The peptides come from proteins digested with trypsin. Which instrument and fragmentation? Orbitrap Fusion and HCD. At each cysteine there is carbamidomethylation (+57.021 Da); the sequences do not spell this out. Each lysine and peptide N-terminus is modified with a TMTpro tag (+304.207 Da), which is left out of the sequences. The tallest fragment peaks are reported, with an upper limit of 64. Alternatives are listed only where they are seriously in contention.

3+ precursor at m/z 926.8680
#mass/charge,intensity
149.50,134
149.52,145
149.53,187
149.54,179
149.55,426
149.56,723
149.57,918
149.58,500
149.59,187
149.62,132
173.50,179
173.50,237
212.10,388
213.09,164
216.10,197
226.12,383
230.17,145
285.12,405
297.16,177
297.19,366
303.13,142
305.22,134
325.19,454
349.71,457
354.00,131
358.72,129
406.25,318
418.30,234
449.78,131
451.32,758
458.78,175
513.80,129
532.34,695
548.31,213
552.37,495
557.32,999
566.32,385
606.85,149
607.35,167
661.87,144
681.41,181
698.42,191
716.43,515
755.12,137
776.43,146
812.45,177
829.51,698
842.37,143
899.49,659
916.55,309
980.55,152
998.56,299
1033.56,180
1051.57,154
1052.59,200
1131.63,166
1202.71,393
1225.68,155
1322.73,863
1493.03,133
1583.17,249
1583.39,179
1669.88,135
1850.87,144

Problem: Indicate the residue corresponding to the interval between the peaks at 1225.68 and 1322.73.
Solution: A gap of 97.05 fits proline (P), residue mass 97.05.

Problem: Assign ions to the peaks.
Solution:
212.10 → int. PGG
285.12 → int. SQS-H2O
303.13 → int. SQS
305.22 → whole tag
325.19 → int. LPGG
418.30 → b1
451.32 → y1
532.34 → b2
552.37 → y2
661.87 → y10 2+
681.41 → y3
698.42 → b4-H2O
716.43 → b4
812.45 → y4
829.51 → b5
899.49 → y5
916.55 → b6
980.55 → y6-H2O
998.56 → y6
1131.63 → b8
1225.68 → y9
1322.73 → y10

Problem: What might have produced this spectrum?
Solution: LNPSLSQSVILPGGLVSMETK
Confidence in the match: high, 99%

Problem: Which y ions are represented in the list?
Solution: y1, y2, y3, y4, y5, y6, y9 and y10.

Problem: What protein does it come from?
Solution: Transcription factor 20 (Tcf20, Q9EPQ8), residues 929 to 949.

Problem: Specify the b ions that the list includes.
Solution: b1, b2, b4, b5, b6 and b8.

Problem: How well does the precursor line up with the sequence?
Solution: The mass error is -1.3 ppm, as the calculated m/z is 926.8692.